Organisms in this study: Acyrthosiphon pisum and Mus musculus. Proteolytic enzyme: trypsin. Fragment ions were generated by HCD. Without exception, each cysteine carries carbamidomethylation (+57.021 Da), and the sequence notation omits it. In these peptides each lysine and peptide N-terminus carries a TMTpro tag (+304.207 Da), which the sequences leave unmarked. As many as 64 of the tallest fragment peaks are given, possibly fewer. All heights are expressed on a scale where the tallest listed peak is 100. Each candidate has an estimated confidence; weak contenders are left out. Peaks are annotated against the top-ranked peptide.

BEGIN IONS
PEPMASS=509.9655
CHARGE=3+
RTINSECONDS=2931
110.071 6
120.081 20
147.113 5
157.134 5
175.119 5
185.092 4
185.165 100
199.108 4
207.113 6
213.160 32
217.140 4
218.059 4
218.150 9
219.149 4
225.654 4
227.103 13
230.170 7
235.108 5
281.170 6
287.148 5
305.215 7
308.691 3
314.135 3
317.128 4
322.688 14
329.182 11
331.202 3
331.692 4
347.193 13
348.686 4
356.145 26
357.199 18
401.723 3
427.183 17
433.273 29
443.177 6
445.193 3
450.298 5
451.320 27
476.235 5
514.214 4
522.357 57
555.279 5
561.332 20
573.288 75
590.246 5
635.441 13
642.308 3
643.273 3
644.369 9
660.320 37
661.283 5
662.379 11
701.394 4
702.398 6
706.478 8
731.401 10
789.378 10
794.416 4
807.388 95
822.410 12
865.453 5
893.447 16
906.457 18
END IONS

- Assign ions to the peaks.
  y1 +K 451.320
y2 +A 522.357
y3 +I 635.441
y4 +A 706.478
b1 +Q 433.273
b2 +Q 561.332
b3 +T 662.379
b4 +C 822.410
b5 +A 893.447
b3-18 644.369
a4 794.416
a5 865.453
intact tag 305.215

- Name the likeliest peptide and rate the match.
  1. QQTCAIAK - confident

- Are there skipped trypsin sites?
  The peptide contains none.

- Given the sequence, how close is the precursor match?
  The calculated m/z equals 509.9651; accordingly, the error equals +0.7 ppm.

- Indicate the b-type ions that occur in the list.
  b1, b2, b3, b4 and b5.